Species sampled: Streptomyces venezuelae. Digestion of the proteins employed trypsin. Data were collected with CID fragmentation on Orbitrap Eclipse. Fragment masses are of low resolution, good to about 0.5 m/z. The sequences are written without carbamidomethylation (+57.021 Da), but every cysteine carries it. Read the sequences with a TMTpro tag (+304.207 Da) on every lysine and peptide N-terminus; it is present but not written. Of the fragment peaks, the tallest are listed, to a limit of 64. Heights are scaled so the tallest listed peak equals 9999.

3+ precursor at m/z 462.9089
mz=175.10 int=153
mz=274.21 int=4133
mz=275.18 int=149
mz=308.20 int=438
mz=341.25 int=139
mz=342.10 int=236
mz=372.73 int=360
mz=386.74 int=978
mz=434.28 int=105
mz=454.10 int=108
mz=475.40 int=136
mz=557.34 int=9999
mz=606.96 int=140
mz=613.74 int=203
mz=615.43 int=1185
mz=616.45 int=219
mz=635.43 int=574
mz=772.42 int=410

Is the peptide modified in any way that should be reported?
No modification to report.

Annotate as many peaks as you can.
274.21: y2 +VR, 615.43: y5 +PED, 308.20: y5++, 475.40: b2 +GL, 635.43: b3 +C, 772.42: b4 +H, 386.74: b4++, 557.34: b7++ +PED, 616.45: y5 isotope

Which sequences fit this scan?
GLCHPEDVR 0.99